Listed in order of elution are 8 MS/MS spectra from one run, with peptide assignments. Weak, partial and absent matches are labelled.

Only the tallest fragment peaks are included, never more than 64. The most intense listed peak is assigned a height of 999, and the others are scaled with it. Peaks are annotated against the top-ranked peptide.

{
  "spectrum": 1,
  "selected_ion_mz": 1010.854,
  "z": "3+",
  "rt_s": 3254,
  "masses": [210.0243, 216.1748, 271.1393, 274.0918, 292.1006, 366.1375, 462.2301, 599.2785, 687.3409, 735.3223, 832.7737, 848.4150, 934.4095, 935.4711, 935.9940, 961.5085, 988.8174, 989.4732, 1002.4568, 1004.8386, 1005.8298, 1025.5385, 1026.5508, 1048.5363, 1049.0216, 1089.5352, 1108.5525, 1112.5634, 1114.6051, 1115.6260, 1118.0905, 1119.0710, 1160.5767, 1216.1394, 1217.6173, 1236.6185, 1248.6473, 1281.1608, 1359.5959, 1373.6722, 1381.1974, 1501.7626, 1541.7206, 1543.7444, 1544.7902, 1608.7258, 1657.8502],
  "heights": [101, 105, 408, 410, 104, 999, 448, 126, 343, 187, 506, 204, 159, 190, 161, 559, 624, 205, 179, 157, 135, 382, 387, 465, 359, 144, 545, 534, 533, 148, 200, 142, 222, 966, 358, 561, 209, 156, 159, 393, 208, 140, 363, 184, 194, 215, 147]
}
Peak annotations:
- 462.2301: y4
- 735.3223: y7
- 848.4150: y8
- 961.5085: y9
- 1108.5525: y10
- 1236.6185: y11
- 1373.6722: y12
- 687.3409: y12++
- 1501.7626: y13
- 1118.0905: y20++
- 1216.1394: y22++
- 271.1393: b3
- 599.2785: b6
- 1160.5767: b11
- 1004.8386: parent-NH3+++
Possible peptides:
#1 NGVAQEPVHLDSPAIKHQFLLTGDTQ(deam)GR via the M+1 peak (confidence 90%)
Mods: deamidation on Q26 | Chemical formula: C132H209N39O43 | Taxon: Homo sapiens | Residues whose order the peaks leave open: N1-V3, A4-E6, P7-V8, H9-D11, S12-I15, T22-D24, T25-R28

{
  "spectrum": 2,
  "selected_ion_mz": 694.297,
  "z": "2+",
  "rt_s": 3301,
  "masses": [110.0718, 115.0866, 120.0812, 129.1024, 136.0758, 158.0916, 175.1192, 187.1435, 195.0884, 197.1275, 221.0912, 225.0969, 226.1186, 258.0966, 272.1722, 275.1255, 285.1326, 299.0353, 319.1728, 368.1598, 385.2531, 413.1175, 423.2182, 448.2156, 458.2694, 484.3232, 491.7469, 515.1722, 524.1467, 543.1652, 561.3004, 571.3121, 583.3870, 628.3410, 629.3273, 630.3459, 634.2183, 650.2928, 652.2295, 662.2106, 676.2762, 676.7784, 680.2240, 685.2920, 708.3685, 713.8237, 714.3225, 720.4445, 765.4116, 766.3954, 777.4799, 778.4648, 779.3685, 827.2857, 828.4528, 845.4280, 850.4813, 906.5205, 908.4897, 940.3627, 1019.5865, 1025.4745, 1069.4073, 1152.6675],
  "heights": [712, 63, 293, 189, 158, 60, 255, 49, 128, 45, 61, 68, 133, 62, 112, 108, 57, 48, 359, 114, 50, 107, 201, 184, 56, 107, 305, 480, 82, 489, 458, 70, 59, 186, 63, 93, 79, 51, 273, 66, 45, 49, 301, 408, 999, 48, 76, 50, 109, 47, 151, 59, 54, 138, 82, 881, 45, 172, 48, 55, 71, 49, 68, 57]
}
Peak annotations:
- 175.1192: y1
- 319.1728: y3
- 448.2156: y4
- 561.3004: y5
- 708.3685: y6
- 845.4280: y7
- 423.2182: y7++
- 491.7469: y8++
- 543.1652: b4
- 680.2240: b5
- 158.0916: y1-NH3
- 662.2106: b5-H2O
- 515.1722: a4
- 652.2295: a5
- 685.2920: parent-H2O++
- 275.1255: internal HH
- 285.1326: internal HF
- 110.0718: imm. H
- 120.0812: imm. F
Possible peptides:
#1 C(pyrocam)FDHHFLEGSR (confidence 70%)

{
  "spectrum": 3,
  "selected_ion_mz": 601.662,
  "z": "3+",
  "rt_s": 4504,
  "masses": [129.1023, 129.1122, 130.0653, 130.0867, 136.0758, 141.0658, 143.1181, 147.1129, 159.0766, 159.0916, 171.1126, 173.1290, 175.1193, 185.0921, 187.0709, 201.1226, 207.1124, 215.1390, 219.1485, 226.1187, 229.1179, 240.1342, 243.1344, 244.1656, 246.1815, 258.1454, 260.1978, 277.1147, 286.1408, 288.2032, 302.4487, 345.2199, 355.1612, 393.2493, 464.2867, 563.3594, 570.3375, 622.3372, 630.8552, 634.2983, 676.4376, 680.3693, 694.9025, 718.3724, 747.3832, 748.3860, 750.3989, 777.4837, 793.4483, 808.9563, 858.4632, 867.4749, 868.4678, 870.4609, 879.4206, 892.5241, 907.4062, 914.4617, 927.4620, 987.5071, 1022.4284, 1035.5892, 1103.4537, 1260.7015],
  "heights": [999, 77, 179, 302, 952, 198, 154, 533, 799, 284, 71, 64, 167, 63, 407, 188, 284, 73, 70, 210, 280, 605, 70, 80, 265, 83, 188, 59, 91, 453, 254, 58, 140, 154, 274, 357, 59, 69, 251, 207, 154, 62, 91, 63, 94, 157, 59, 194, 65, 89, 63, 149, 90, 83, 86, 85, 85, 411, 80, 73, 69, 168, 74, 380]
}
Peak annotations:
- 147.1129: y1
- 246.1815: y2
- 393.2493: y3
- 464.2867: y4
- 563.3594: y5
- 676.4376: y6
- 777.4837: y7
- 1035.5892: y9
- 1260.7015: y11
- 630.8552: y11++
- 694.9025: y12++
- 808.9563: y14++
- 187.0709: b2
- 286.1408: b3
- 879.4206: b8
- 129.1023: y1-H2O
- 130.0867: y1-NH3
- 622.3372: y11-NH3++
- 159.0766: a2
- 258.1454: a3
Possible peptides:
#1 DAVEKPQE(-h2o)FTIVAFVK (confidence 85%)
Mods: dehydration on E8 | Chemical formula: C85H131N19O24 | Taxon: Homo sapiens | Residues whose order the peaks leave open: D1-A2, P6-Q7

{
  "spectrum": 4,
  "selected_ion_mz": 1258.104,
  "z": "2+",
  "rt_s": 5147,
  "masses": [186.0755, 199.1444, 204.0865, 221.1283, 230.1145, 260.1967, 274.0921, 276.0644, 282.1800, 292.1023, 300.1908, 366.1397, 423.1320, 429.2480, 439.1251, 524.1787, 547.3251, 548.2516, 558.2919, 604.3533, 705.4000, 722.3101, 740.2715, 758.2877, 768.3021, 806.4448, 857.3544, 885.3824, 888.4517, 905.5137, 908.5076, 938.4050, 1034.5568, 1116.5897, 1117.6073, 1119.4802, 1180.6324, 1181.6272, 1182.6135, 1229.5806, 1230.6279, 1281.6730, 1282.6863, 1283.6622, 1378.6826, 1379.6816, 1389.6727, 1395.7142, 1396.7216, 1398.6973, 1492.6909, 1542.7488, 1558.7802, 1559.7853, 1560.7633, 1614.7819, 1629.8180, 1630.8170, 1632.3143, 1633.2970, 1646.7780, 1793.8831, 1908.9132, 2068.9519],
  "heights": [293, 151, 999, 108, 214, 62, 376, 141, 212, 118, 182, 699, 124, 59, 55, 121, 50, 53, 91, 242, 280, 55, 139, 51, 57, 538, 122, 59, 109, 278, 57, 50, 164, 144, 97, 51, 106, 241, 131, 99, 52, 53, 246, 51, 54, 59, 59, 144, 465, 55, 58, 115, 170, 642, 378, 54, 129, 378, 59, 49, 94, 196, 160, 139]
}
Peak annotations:
- 260.1967: y2
- 547.3251: y5
- 604.3533: y6
- 705.4000: y7
- 806.4448: y8
- 905.5137: y9
- 1034.5568: y10
- 1181.6272: y11
- 1282.6863: y12
- 1396.7216: y13
- 1559.7853: y14
- 1630.8170: y15
- 1793.8831: y16
- 1908.9132: y17
- 2068.9519: y18
- 199.1444: b2
- 300.1908: b3
- 722.3101: b6
- 885.3824: b7
- 1119.4802: b9
- 1378.6826: y13-H2O
- 1379.6816: y13-NH3
- 1542.7488: y14-NH3
- 888.4517: y16-H2O++
- 282.1800: b3-H2O
- 429.2480: b4-H2O
- 938.4050: b8-H2O
- 276.0644: internal C(cam)D
- 423.1320: internal FC(cam)D
- 524.1787: internal TFC(cam)D
Possible peptides:
#1 VVTFC(cam)DYAYNTFQ(deam)VTTGGMVLK (confidence 99%)
Mods: carbamidomethylation on C5 and deamidation on Q13 | Chemical formula: C114H171N25O35S2 | Taxon: Homo sapiens | Residues whose order the peaks leave open: G18-V20, L21-K22

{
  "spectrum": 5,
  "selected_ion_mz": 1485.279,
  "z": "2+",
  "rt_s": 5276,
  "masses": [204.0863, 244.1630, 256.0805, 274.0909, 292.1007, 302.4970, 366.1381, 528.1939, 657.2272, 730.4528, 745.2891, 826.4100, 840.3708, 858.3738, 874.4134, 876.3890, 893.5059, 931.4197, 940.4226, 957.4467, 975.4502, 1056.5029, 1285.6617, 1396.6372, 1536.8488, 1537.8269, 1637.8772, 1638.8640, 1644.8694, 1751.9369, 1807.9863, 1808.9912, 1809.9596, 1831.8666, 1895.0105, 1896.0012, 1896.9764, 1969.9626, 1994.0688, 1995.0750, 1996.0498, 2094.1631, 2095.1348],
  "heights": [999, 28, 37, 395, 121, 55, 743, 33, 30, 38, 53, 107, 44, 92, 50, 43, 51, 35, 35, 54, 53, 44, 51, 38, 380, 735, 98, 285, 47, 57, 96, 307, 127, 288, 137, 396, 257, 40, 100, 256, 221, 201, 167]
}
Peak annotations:
- 730.4528: y6
- 893.5059: y7
- 1537.8269: y13
- 1638.8640: y14
- 1751.9369: y15
- 1808.9912: y16
- 1896.0012: y17
- 1995.0750: y18
- 2094.1631: y19
- 876.3890: b9
- 975.4502: b10
- 745.2891: b8-H2O
- 858.3738: b9-H2O
- 957.4467: b10-H2O
- 1056.5029: b11-H2O
Possible peptides:
#1 EVTSDSGSIVVSGLTPGVEYVYTIQ(deam)VLR (confidence 80%)

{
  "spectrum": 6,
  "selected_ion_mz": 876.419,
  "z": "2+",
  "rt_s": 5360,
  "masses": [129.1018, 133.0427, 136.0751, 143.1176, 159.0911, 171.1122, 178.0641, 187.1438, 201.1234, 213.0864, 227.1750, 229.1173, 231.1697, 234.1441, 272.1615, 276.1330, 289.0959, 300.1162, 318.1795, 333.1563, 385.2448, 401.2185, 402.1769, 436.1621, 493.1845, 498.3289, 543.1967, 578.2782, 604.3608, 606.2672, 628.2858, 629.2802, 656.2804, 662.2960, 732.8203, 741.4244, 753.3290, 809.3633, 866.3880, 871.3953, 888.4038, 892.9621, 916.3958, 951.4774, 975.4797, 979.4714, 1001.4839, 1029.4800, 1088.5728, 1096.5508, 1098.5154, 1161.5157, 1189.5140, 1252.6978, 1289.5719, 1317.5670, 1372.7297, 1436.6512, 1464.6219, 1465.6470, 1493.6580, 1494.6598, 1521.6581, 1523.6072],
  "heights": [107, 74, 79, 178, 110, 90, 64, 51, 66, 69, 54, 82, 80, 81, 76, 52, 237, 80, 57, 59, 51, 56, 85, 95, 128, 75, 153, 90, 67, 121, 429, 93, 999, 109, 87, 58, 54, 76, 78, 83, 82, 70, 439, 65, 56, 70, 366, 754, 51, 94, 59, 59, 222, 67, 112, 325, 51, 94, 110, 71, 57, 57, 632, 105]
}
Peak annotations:
- 231.1697: y2
- 1096.5508: y9
- 543.1967: b4
- 656.2804: b5
- 753.3290: b6
- 916.3958: b7
- 1029.4800: b8
- 1189.5140: b9
- 1317.5670: b10
- 732.8203: b11++
- 1521.6581: b12
- 809.3633: b13-NH3++
- 628.2858: a5
- 888.4038: a7
- 1001.4839: a8
- 1161.5157: a9
- 1289.5719: a10
- 1493.6580: a12
- 143.1176: internal GI-CO
- 171.1122: internal GI
- 276.1330: internal QF
- 289.0959: internal C(cam)Q
- 318.1795: internal FGI
- 333.1563: internal QFG
- 402.1769: internal IC(cam)Q
- 436.1621: internal C(cam)QF
- 493.1845: internal C(cam)QFG
- 662.2960: internal PYIC(cam)Q
- 133.0427: imm. C(cam)
- 136.0751: imm. Y
- 1494.6598: a12 M+1
Possible peptides:
#1 C(pyrocam)RDQLPYIC(cam)QFGIV (confidence 70%)

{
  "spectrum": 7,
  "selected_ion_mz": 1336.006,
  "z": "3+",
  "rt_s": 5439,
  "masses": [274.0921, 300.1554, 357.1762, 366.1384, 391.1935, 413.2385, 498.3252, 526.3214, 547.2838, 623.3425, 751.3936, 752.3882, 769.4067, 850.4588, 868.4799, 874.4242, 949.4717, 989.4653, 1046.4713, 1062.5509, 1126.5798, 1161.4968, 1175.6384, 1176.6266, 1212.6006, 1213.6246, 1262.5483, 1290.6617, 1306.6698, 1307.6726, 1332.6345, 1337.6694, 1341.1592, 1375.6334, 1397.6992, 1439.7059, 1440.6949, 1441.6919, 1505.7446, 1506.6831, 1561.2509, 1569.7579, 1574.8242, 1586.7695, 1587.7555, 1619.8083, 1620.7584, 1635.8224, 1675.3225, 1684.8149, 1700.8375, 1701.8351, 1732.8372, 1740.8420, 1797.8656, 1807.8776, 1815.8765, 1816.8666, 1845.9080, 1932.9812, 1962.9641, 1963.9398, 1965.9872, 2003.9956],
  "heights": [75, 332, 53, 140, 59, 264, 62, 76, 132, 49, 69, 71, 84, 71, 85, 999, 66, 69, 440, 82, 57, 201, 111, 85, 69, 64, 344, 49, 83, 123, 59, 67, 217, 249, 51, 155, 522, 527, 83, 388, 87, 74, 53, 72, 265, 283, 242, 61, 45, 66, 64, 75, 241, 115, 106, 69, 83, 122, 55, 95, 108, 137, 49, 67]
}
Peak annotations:
- 391.1935: y3
- 547.2838: y5
- 874.4242: y8
- 989.4653: y9
- 1046.4713: y10
- 1161.4968: y11
- 1262.5483: y12
- 1375.6334: y13
- 1506.6831: y14
- 1732.8372: y16
- 1845.9080: y17
- 1932.9812: y18
- 2003.9956: y19
- 1341.1592: y25++
- 1397.6992: y26++
- 1505.7446: y28++
- 1569.7579: y29++
- 1740.8420: y32++
- 300.1554: b3
- 413.2385: b4
- 526.3214: b5
- 769.4067: b7
- 868.4799: b8
- 1212.6006: b11
- 1332.6345: y25-NH3++
- 1561.2509: y29-NH3++
- 1675.3225: y31-NH3++
- 1965.9872: y36-H2O++
- 623.3425: b6-NH3
- 751.3936: b7-H2O
- 752.3882: b7-NH3
- 850.4588: b8-H2O
- 1307.6726: b12-H2O
- 498.3252: a5
- 357.1762: internal LNQ(deam)
Possible peptides:
#1 GIEILNQ(deam)VQESLPELSNHASILIMLTDGDPTEGVTDR (confidence 65%)
#2 GIEILN(deam)QVQESLPELSNHASILIMLTDGDPTEGVTDR (confidence 35%)
Taxon: Homo sapiens

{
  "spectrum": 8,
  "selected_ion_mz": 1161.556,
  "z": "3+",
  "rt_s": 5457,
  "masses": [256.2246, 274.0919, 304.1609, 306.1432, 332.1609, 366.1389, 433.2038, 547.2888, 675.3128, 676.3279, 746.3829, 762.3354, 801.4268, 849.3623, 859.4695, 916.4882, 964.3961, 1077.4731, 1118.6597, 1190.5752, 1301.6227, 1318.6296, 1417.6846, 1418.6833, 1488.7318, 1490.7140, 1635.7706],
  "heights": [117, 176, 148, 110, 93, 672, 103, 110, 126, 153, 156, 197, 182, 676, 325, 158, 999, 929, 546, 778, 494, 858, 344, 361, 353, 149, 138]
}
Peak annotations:
- 304.1609: y2
- 433.2038: y3
- 675.3128: y5
- 762.3354: y6
- 849.3623: y7
- 964.3961: y8
- 1077.4731: y9
- 1190.5752: y10
- 1318.6296: y11
- 1417.6846: y12
- 1488.7318: y13
- 1635.7706: y14
- 306.1432: b3
- 547.2888: b6
- 746.3829: b8
- 859.4695: b9
- 916.4882: b10
- 1301.6227: y11-NH3
- 332.1609: internal LM(ox)A
- 1418.6833: y12 M+1
Possible peptides:
#1 SFAAGIQALGGTNIN(deam)DAMLM(ox)AVQLLDSSNQEER via the M+1 peak (confidence 40%)
#2 SFAAGIQALGGTN(deam)INDAMLM(ox)AVQLLDSSNQEER via the M+1 peak (confidence 40%)
#3 SFAAGIQALGGTN(deam)IN(deam)DAMLM(ox)AVQLLDSSNQEER (confidence 10%)
Taxon: Homo sapiens

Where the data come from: Sampled organism(s): Homo sapiens. Proteins were proteolysed with trypsin. The instrument in this experiment was Q Exactive HF.